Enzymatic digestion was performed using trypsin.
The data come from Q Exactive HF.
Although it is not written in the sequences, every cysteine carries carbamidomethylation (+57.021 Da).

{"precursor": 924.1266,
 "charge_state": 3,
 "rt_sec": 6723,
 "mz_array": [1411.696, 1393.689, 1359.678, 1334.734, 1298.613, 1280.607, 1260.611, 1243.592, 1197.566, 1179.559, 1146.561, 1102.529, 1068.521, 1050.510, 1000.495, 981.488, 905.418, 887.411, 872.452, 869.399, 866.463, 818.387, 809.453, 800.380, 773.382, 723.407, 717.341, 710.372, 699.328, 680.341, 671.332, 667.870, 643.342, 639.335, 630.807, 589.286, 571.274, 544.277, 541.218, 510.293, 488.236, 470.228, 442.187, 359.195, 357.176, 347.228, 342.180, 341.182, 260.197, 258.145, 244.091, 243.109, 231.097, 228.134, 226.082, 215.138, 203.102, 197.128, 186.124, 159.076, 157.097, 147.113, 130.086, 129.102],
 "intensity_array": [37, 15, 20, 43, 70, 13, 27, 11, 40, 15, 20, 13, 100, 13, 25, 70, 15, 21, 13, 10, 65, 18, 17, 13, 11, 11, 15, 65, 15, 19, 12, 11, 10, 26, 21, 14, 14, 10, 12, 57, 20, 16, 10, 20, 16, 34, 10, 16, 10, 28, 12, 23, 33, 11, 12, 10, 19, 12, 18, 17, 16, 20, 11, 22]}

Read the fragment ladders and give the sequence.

In neutral form, the 3+ precursor at m/z 924.1266 has a mass of 2769.358 Da.

y series, read from the C-terminus, starting from water plus a proton (19.018):
y1 147.113: +128.095 = K
y2 260.197: +113.084 = L/I
y3 347.228: +87.031 = S
y4 510.293: +163.065 = Y
y5 639.335: +129.042 = E
y6 710.372: +71.037 = A
y(n) 866.463: +156.091 = a gap that fits R, or G + V (order open)
y(n) 981.488: +115.025 = a gap consistent with D
y(n) 1068.521: +87.033 = S
y(n) 1197.566: +129.045 = E
y(n) 1298.613: +101.047 = T
y(n) 1411.696: +113.083 = L/I
MH+ minus the last y ion: 1358.67 = a stretch that the mass alone does not identify

b-ion series, N-terminus onward, starting at 1.007 (a proton):
b2 159.076: +158.069 = a gap that fits A + S, or G + T (order open)
b3 258.145: +99.069 = V
b4 359.195: +101.050 = T
b5 488.236: +129.041 = E
b6 589.286: +101.050 = T
b7 717.341: +128.055 = Q
b8 818.387: +101.046 = T
b9 905.418: +87.031 = S
b11 1146.561: +241.143 = a gap that fits L/I + Q (order open)
b12 1260.611: +114.050 = N
b13 1359.678: +99.067 = V

Result: [158.069 Da]VTETQTS[241.143 Da]NVLTES[115.025 Da][156.091 Da]AEYSLK, incomplete where a mass is shown. Any L could be I.

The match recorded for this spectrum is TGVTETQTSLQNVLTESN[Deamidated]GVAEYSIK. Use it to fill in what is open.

TG weighs 158.069, for the gap of 158.069.
LQ weighs 241.143, for the gap of 241.143.
N[Deamidated] weighs 115.027, for the gap of 115.025.
GV weighs 156.090, for the gap of 156.091.
The whole peptide comes to 2769.356 Da, against 2769.358 measured.

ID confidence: firm
Peak labels:
147.113,y1 +K
260.197,y2 +I
347.228,y3 +S
510.293,y4 +Y
639.335,y5 +E
710.372,y6 +A
866.463,y8 +GV
981.488,y9 +N[Deamidated]
1068.521,y10 +S
1197.566,y11 +E
1298.613,y12 +T
1411.696,y13 +L
159.076,b2 +TG
258.145,b3 +V
359.195,b4 +T
488.236,b5 +E
589.286,b6 +T
717.341,b7 +Q
818.387,b8 +T
905.418,b9 +S
1146.561,b11 +LQ
1260.611,b12 +N
1359.678,b13 +V
129.102,y1-H2O
130.086,y1-NH3
1050.510,y10-H2O
1179.559,y11-H2O
1280.607,y12-H2O
1393.689,y13-H2O
341.182,b4-H2O
470.228,b5-H2O
571.274,b6-H2O
699.328,b7-H2O
800.380,b8-H2O
887.411,b9-H2O
1000.495,b10-H2O
1243.592,b12-NH3
157.097,GV internal
197.128,LT-H2O internal
203.102,TE-CO internal
215.138,LT internal
228.134,GVA internal
231.097,TE internal
243.109,QN internal
342.180,QNV internal
357.176,GVAE internal